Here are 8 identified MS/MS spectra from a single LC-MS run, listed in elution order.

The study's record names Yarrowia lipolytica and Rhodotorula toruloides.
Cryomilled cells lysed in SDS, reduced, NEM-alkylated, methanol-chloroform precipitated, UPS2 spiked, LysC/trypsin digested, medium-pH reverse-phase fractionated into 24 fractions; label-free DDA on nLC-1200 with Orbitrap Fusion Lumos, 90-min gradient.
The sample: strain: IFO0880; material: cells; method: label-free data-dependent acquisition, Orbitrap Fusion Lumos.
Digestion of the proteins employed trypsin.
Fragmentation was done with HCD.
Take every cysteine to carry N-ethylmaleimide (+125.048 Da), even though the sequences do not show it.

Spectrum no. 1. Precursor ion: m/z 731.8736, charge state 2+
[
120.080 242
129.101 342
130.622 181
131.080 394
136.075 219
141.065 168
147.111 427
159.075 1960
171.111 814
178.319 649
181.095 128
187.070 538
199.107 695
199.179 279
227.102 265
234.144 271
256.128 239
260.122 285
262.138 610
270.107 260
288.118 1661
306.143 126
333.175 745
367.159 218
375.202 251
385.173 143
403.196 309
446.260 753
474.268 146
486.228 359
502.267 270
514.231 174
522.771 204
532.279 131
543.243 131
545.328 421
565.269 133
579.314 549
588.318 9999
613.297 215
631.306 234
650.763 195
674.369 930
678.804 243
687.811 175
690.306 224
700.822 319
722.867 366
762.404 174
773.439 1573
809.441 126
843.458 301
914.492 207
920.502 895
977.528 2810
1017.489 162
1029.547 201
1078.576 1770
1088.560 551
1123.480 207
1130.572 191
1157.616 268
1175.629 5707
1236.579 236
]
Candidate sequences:
#1 TGEPTGFVEVLADK [99%]
Elemental formula: C65H103N15O23
Bonds covered: 12 of 13
Order not fixed by the main ion series: T1-G2
Peak labels:
[
120.080 242 "Imm-F"
129.101 342 "y1-H2O"
130.622 181 "n/a"
131.080 394 "a2"
136.075 219 "n/a"
141.065 168 "b2-H2O"
147.111 427 "y1"
159.075 1960 "b2"
171.111 814 "int(PT-CO)"
178.319 649 "n/a"
181.095 128 "int(PT-H2O)"
187.070 538 "int(GE)"
199.107 695 "int(PT)"
199.179 279 "n/a"
227.102 265 "int(EP)"
234.144 271 "n/a"
256.128 239 "int(PTG)"
260.122 285 "a3"
262.138 610 "y2"
270.107 260 "b3-H2O"
288.118 1661 "b3"
306.143 126 "int(TGF)"
333.175 745 "y3"
367.159 218 "b4-H2O"
375.202 251 "n/a"
385.173 143 "b4"
403.196 309 "int(PTGF)"
446.260 753 "y4"
474.268 146 "n/a"
486.228 359 "n/a"
502.267 270 "int(PTGFV)"
514.231 174 "n/a"
522.771 204 "n/a"
532.279 131 "n/a"
543.243 131 "b6"
545.328 421 "y5"
565.269 133 "n/a"
579.314 549 "y11-H2O^2"
588.318 9999 "y11^2"
613.297 215 "n/a"
631.306 234 "int(PTGFVE)"
650.763 195 "n/a"
674.369 930 "y6"
678.804 243 "n/a"
687.811 175 "n/a"
690.306 224 "b7"
700.822 319 "n/a"
722.867 366 "parent-H2O^2"
762.404 174 "n/a"
773.439 1573 "y7"
809.441 126 "n/a"
843.458 301 "n/a"
914.492 207 "n/a"
920.502 895 "y8"
977.528 2810 "y9"
1017.489 162 "b10"
1029.547 201 "n/a"
1078.576 1770 "y10"
1088.560 551 "n/a"
1123.480 207 "n/a"
1130.572 191 "b11"
1157.616 268 "y11-H2O"
1175.629 5707 "y11"
1236.579 236 "n/a"
]

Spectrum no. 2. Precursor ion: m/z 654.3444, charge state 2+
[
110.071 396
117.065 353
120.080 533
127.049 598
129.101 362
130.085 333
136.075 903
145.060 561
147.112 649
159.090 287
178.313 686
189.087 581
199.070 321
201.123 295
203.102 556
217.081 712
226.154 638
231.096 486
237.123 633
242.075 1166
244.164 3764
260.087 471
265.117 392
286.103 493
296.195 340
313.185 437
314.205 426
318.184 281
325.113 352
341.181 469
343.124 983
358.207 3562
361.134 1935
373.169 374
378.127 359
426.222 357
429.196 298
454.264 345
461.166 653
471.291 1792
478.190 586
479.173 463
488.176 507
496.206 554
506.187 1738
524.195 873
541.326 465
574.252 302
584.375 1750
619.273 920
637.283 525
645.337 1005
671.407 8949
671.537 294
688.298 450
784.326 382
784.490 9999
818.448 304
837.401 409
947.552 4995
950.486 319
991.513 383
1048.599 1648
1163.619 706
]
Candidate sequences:
#1 GSDTYLSLLNPK [99%]
Elemental formula: C58H94N14O20
Bonds covered: 10 of 11
Order not fixed by the main ion series: G1-S2
Peak labels:
[
110.071 396 "n/a"
117.065 353 "a2"
120.080 533 "n/a"
127.049 598 "b2-H2O"
129.101 362 "y1-H2O"
130.085 333 "y1-NH3"
136.075 903 "Imm-Y"
145.060 561 "b2"
147.112 649 "y1"
159.090 287 "n/a"
178.313 686 "n/a"
189.087 581 "int(DT-CO)"
199.070 321 "int(DT-H2O)"
201.123 295 "int(LS)"
203.102 556 "n/a"
217.081 712 "int(DT)"
226.154 638 "y2-H2O"
231.096 486 "n/a"
237.123 633 "int(TY-CO)"
242.075 1166 "b3-H2O"
244.164 3764 "y2"
260.087 471 "b3"
265.117 392 "int(TY)"
286.103 493 "n/a"
296.195 340 "int(LSL-H2O)"
313.185 437 "n/a"
314.205 426 "int(LSL)"
318.184 281 "n/a"
325.113 352 "n/a"
341.181 469 "y3-NH3"
343.124 983 "b4-H2O"
358.207 3562 "y3"
361.134 1935 "b4"
373.169 374 "n/a"
378.127 359 "n/a"
426.222 357 "n/a"
429.196 298 "n/a"
454.264 345 "y4-NH3"
461.166 653 "n/a"
471.291 1792 "y4"
478.190 586 "n/a"
479.173 463 "n/a"
488.176 507 "n/a"
496.206 554 "n/a"
506.187 1738 "b5-H2O"
524.195 873 "b5"
541.326 465 "n/a"
574.252 302 "n/a"
584.375 1750 "y5"
619.273 920 "b6-H2O"
637.283 525 "b6"
645.337 1005 "parent-H2O^2"
671.407 8949 "y6"
671.537 294 "n/a"
688.298 450 "n/a"
784.326 382 "n/a"
784.490 9999 "y7"
818.448 304 "n/a"
837.401 409 "b8"
947.552 4995 "y8"
950.486 319 "b9"
991.513 383 "n/a"
1048.599 1648 "y9"
1163.619 706 "y10"
]

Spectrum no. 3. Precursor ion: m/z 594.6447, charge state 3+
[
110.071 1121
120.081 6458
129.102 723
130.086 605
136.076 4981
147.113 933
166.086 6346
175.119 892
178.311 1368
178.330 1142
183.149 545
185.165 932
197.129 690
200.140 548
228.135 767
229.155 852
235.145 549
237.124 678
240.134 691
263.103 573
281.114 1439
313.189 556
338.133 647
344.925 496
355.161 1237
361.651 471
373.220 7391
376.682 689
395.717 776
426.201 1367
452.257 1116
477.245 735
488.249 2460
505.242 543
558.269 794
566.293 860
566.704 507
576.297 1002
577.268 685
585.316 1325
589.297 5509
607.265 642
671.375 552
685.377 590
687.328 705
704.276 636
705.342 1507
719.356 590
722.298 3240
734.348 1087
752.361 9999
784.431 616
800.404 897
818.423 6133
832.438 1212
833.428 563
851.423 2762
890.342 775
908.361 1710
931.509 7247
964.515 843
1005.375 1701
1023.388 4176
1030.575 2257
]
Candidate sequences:
#1 VFSHSFILVYTDPTR [99%]
Elemental formula: C84H124N20O23
Bonds covered: 9 of 14
Order not fixed by the main ion series: V1-S5, P13-T14
Peak labels:
[
110.071 1121 "Imm-H"
120.081 6458 "Imm-F"
129.102 723 "n/a"
130.086 605 "n/a"
136.076 4981 "Imm-Y"
147.113 933 "n/a"
166.086 6346 "n/a"
175.119 892 "y1"
178.311 1368 "n/a"
178.330 1142 "n/a"
183.149 545 "n/a"
185.165 932 "n/a"
197.129 690 "n/a"
200.140 548 "n/a"
228.135 767 "n/a"
229.155 852 "n/a"
235.145 549 "n/a"
237.124 678 "n/a"
240.134 691 "n/a"
263.103 573 "n/a"
281.114 1439 "n/a"
313.189 556 "n/a"
338.133 647 "n/a"
344.925 496 "n/a"
355.161 1237 "n/a"
361.651 471 "n/a"
373.220 7391 "y3"
376.682 689 "y6^2"
395.717 776 "n/a"
426.201 1367 "n/a"
452.257 1116 "n/a"
477.245 735 "n/a"
488.249 2460 "y4"
505.242 543 "n/a"
558.269 794 "b5"
566.293 860 "n/a"
566.704 507 "n/a"
576.297 1002 "n/a"
577.268 685 "n/a"
585.316 1325 "n/a"
589.297 5509 "y5"
607.265 642 "n/a"
671.375 552 "n/a"
685.377 590 "n/a"
687.328 705 "b6-H2O"
704.276 636 "n/a"
705.342 1507 "b6"
719.356 590 "n/a"
722.298 3240 "n/a"
734.348 1087 "y6-H2O"
752.361 9999 "y6"
784.431 616 "n/a"
800.404 897 "n/a"
818.423 6133 "b7"
832.438 1212 "n/a"
833.428 563 "n/a"
851.423 2762 "y7"
890.342 775 "n/a"
908.361 1710 "n/a"
931.509 7247 "b8"
964.515 843 "y8"
1005.375 1701 "n/a"
1023.388 4176 "n/a"
1030.575 2257 "b9"
]

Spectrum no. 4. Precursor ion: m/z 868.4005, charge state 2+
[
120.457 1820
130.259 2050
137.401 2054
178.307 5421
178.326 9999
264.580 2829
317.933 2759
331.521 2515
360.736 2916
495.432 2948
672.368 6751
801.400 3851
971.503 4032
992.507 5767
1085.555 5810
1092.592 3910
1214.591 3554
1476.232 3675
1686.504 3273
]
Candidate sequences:
#1 ENMFENGLEPLSEAR [90%]
Elemental formula: C73H114N20O27S
Bonds covered: 5 of 14
Order not fixed by the main ion series: E1-F4, G7-L8, P10-R15
Peak labels:
[
120.457 1820 "n/a"
130.259 2050 "n/a"
137.401 2054 "n/a"
178.307 5421 "n/a"
178.326 9999 "n/a"
264.580 2829 "n/a"
317.933 2759 "n/a"
331.521 2515 "n/a"
360.736 2916 "n/a"
495.432 2948 "n/a"
672.368 6751 "y6"
801.400 3851 "y7"
971.503 4032 "y9"
992.507 5767 "n/a"
1085.555 5810 "y10"
1092.592 3910 "n/a"
1214.591 3554 "y11"
1476.232 3675 "n/a"
1686.504 3273 "n/a"
]

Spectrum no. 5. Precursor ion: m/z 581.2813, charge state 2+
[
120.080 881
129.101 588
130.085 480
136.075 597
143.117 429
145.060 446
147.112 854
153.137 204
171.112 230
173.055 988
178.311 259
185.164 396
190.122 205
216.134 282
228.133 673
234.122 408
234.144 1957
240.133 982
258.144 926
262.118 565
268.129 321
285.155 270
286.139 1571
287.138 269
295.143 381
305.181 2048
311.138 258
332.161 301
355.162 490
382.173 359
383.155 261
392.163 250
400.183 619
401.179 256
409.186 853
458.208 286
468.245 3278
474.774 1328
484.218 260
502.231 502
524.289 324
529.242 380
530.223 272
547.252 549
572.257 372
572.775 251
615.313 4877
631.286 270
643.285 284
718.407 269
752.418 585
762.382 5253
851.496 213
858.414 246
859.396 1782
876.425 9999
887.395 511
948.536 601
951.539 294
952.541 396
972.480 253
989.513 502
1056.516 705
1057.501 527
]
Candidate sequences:
#1 DGLNFFYASK [99%]
Elemental formula: C55H76N12O16
Bonds covered: 8 of 9
Order not fixed by the main ion series: D1-G2
Peak labels:
[
120.080 881 "Imm-F"
129.101 588 "y1-H2O"
130.085 480 "y1-NH3"
136.075 597 "Imm-Y"
143.117 429 "int(GL-CO)"
145.060 446 "a2"
147.112 854 "y1"
153.137 204 "n/a"
171.112 230 "int(GL)"
173.055 988 "b2"
178.311 259 "n/a"
185.164 396 "n/a"
190.122 205 "n/a"
216.134 282 "y2-H2O"
228.133 673 "int(LN)"
234.122 408 "int(NF-CO)"
234.144 1957 "y2"
240.133 982 "n/a"
258.144 926 "a3"
262.118 565 "int(NF)"
268.129 321 "b3-H2O"
285.155 270 "int(GLN)"
286.139 1571 "b3"
287.138 269 "n/a"
295.143 381 "int(FF)"
305.181 2048 "y3"
311.138 258 "int(FY)"
332.161 301 "n/a"
355.162 490 "n/a"
382.173 359 "b4-H2O"
383.155 261 "b4-NH3"
392.163 250 "n/a"
400.183 619 "b4"
401.179 256 "n/a"
409.186 853 "int(NFF)"
458.208 286 "int(FFY)"
468.245 3278 "y4"
474.774 1328 "n/a"
484.218 260 "n/a"
502.231 502 "n/a"
524.289 324 "n/a"
529.242 380 "b5-H2O"
530.223 272 "b5-NH3"
547.252 549 "b5"
572.257 372 "n/a"
572.775 251 "parent-NH3^2"
615.313 4877 "y5"
631.286 270 "n/a"
643.285 284 "n/a"
718.407 269 "n/a"
752.418 585 "n/a"
762.382 5253 "y6"
851.496 213 "n/a"
858.414 246 "y7-H2O"
859.396 1782 "y7-NH3"
876.425 9999 "y7"
887.395 511 "n/a"
948.536 601 "n/a"
951.539 294 "n/a"
952.541 396 "n/a"
972.480 253 "y8-NH3"
989.513 502 "y8"
1056.516 705 "n/a"
1057.501 527 "n/a"
]

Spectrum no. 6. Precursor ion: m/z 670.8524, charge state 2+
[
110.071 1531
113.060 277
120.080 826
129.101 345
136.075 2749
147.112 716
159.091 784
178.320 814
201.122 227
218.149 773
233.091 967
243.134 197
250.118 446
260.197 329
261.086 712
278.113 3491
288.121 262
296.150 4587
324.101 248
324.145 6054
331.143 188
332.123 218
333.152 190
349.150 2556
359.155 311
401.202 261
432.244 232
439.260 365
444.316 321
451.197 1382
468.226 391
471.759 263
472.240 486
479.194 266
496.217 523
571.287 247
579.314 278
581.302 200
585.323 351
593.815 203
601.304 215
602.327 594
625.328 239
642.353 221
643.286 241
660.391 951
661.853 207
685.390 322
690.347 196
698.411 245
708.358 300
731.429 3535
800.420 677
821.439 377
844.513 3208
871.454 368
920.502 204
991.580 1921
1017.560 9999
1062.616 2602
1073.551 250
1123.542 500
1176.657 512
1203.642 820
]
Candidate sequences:
#1 HWPVIEFVDAK [99%]
Elemental formula: C65H93N15O16
Bonds covered: 9 of 10
Order not fixed by the main ion series: V8-D9
Peak labels:
[
110.071 1531 "Imm-H"
113.060 277 "n/a"
120.080 826 "Imm-F"
129.101 345 "y1-H2O"
136.075 2749 "n/a"
147.112 716 "y1"
159.091 784 "Imm-W"
178.320 814 "n/a"
201.122 227 "y2-NH3"
218.149 773 "y2"
233.091 967 "n/a"
243.134 197 "int(IE)"
250.118 446 "n/a"
260.197 329 "n/a"
261.086 712 "n/a"
278.113 3491 "n/a"
288.121 262 "n/a"
296.150 4587 "a2"
324.101 248 "n/a"
324.145 6054 "b2"
331.143 188 "n/a"
332.123 218 "n/a"
333.152 190 "n/a"
349.150 2556 "n/a"
359.155 311 "n/a"
401.202 261 "n/a"
432.244 232 "y4"
439.260 365 "n/a"
444.316 321 "n/a"
451.197 1382 "n/a"
468.226 391 "n/a"
471.759 263 "n/a"
472.240 486 "n/a"
479.194 266 "n/a"
496.217 523 "n/a"
571.287 247 "n/a"
579.314 278 "y5"
581.302 200 "n/a"
585.323 351 "n/a"
593.815 203 "y10-NH3^2"
601.304 215 "n/a"
602.327 594 "y10^2"
625.328 239 "n/a"
642.353 221 "n/a"
643.286 241 "n/a"
660.391 951 "n/a"
661.853 207 "parent-H2O^2"
685.390 322 "int(PVIEFV)"
690.347 196 "y6-H2O"
698.411 245 "n/a"
708.358 300 "y6"
731.429 3535 "n/a"
800.420 677 "n/a"
821.439 377 "y7"
844.513 3208 "n/a"
871.454 368 "n/a"
920.502 204 "y8"
991.580 1921 "n/a"
1017.560 9999 "y9"
1062.616 2602 "n/a"
1073.551 250 "n/a"
1123.542 500 "b9"
1176.657 512 "n/a"
1203.642 820 "y10"
]

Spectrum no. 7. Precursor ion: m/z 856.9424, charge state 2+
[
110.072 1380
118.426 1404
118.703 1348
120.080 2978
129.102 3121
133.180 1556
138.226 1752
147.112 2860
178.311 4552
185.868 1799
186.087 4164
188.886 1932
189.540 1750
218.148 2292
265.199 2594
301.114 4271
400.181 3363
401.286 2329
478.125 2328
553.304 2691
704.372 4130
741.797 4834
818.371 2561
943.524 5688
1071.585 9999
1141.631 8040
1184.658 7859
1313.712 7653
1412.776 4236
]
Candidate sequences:
#1 NADVELQDDAVAALIR [90%]
Elemental formula: C72H121N21O27
Bonds covered: 7 of 15
Order not fixed by the main ion series: N1-A2, D8-A13, L14-R16
Peak labels:
[
110.072 1380 "n/a"
118.426 1404 "n/a"
118.703 1348 "n/a"
120.080 2978 "n/a"
129.102 3121 "n/a"
133.180 1556 "n/a"
138.226 1752 "n/a"
147.112 2860 "n/a"
178.311 4552 "n/a"
185.868 1799 "n/a"
186.087 4164 "b2"
188.886 1932 "n/a"
189.540 1750 "n/a"
218.148 2292 "n/a"
265.199 2594 "n/a"
301.114 4271 "b3"
400.181 3363 "b4"
401.286 2329 "y3"
478.125 2328 "n/a"
553.304 2691 "n/a"
704.372 4130 "n/a"
741.797 4834 "n/a"
818.371 2561 "n/a"
943.524 5688 "y9"
1071.585 9999 "y10"
1141.631 8040 "n/a"
1184.658 7859 "y11"
1313.712 7653 "y12"
1412.776 4236 "y13"
]

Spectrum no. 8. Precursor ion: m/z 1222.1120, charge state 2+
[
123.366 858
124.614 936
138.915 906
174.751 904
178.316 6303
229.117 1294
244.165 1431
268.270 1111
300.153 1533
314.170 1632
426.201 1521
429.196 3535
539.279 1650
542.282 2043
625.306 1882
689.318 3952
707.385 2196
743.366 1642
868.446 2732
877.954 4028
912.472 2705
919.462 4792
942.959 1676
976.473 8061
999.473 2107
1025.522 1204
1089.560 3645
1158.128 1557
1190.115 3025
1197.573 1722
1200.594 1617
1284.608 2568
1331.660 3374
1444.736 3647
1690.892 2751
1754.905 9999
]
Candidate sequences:
#1 DLAELM[+15.9949]PNVLNQLGPDTM[+15.9949]AQLK [99%]
Elemental formula: C104H175N27O36S2
Bonds covered: 11 of 21
Order not fixed by the main ion series: D1-L2, P7-V9, N11-Q12, P15-D16, T17-K22
Peak labels:
[
123.366 858 "n/a"
124.614 936 "n/a"
138.915 906 "n/a"
174.751 904 "n/a"
178.316 6303 "n/a"
229.117 1294 "b2"
244.165 1431 "n/a"
268.270 1111 "n/a"
300.153 1533 "b3"
314.170 1632 "int(LAE)"
426.201 1521 "n/a"
429.196 3535 "b4"
539.279 1650 "n/a"
542.282 2043 "b5"
625.306 1882 "n/a"
689.318 3952 "b6"
707.385 2196 "y6"
743.366 1642 "n/a"
868.446 2732 "n/a"
877.954 4028 "y16^2"
912.472 2705 "y9-CH4SO"
919.462 4792 "y8"
942.959 1676 "y17-NH3^2"
976.473 8061 "y9"
999.473 2107 "b9"
1025.522 1204 "n/a"
1089.560 3645 "y10"
1158.128 1557 "n/a"
1190.115 3025 "parent-CH4SO^2"
1197.573 1722 "n/a"
1200.594 1617 "y11-NH3"
1284.608 2568 "n/a"
1331.660 3374 "y12"
1444.736 3647 "y13"
1690.892 2751 "n/a"
1754.905 9999 "y16"
]